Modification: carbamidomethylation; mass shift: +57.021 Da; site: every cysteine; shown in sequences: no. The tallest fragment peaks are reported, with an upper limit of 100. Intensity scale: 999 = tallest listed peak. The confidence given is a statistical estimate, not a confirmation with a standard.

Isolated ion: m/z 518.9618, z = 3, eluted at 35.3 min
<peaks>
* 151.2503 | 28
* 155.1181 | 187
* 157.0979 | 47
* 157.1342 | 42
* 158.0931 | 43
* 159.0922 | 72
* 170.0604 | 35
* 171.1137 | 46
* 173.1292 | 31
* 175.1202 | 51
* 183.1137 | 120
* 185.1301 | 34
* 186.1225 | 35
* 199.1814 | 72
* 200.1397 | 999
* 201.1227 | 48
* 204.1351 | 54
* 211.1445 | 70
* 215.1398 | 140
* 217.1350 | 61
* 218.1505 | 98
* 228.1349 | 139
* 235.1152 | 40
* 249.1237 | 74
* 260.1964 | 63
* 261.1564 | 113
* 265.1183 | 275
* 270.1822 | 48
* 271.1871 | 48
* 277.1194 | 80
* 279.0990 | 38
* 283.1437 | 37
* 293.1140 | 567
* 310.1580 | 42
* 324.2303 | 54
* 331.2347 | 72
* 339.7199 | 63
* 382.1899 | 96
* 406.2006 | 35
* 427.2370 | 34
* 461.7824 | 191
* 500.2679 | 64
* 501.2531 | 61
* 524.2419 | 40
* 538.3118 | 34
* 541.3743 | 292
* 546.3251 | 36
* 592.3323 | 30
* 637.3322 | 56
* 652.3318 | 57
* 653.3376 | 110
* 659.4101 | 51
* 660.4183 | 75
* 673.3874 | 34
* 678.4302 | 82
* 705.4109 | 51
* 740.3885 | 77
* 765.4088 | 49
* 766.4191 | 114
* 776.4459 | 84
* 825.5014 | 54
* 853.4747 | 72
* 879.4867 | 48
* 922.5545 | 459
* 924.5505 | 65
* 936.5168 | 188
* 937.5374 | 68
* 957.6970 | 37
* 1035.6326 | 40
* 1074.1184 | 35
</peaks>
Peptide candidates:
1. NIYEIPFHPILAK | very high
PTMs: none; Elemental formula: C76H115N17O18; Mass error: +1.9 ppm; Explained intensity: 41%; Backbone bonds with an ion: 8 of 12
Peak identities: y2 +AK 218.1505, y3 +L 331.2347, y5 +PI 541.3743, y5^2 271.1871, y6 +H 678.4302, y6^2 339.7199, y7 +F 825.5014, y8 +P 922.5545, y8^2 461.7824, y9 +I 1035.6326, b2 +NI 228.1349, y2-NH3 201.1227, a2 200.1397, int PIL 324.2303, int PFH 382.1899, int IYE 406.2006, int PFHPIL 705.4109

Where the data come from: Digestion was done with trypsin. Fragmentation method: HCD.